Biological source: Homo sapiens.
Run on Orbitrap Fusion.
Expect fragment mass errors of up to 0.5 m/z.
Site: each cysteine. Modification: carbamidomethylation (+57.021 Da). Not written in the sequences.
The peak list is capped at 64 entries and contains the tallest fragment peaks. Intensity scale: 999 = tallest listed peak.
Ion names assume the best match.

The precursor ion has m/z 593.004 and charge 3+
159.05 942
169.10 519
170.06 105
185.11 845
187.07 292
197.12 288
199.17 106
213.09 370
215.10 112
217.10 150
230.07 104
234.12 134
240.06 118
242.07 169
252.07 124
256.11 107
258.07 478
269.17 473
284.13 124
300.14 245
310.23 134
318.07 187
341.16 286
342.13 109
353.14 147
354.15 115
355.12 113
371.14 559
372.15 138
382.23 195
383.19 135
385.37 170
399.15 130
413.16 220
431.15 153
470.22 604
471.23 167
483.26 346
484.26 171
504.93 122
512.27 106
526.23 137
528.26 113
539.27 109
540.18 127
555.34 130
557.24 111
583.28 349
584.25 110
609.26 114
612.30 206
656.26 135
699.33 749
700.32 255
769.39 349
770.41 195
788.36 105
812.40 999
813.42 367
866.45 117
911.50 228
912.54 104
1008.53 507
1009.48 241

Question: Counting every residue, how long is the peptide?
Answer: 15 amino acid residues.

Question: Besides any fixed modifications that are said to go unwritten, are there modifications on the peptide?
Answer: Yes - a heavy SILAC label on K15.

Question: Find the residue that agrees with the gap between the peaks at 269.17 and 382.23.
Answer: The two peaks differ by 113.06; this matches leucine or isoleucine (L/I), residue mass 113.08.

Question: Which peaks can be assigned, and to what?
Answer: y2 269.17 | y3 382.23 | y4 483.26 | y4(2+) 242.07 | y5 612.30 | y6 699.33 | y7 812.40 | y8 911.50 | y9 1008.53 | y9(2+) 504.93 | b2 213.09 | b3 341.16 | b4 470.22 | b6 769.39 | b7 866.45 | y2-NH3 252.07 | a2 185.11 | a5 555.34 | b5 or b10(2+) 583.28 | imm(W) 159.05 | b4 13C 471.23 | y6 13C 700.32 | b6 13C 770.41 | y7 13C 813.42 | y8 13C 912.54 | y9 13C 1009.48

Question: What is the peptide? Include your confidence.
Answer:
#1 VIQEIWPVLSETLNK[Label:13C(6)15N(2)] | firm

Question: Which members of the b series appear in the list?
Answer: b2, b3, b4, b6 and b7.

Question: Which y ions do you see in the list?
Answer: y2, y3, y4, y5, y6, y7, y8 and y9.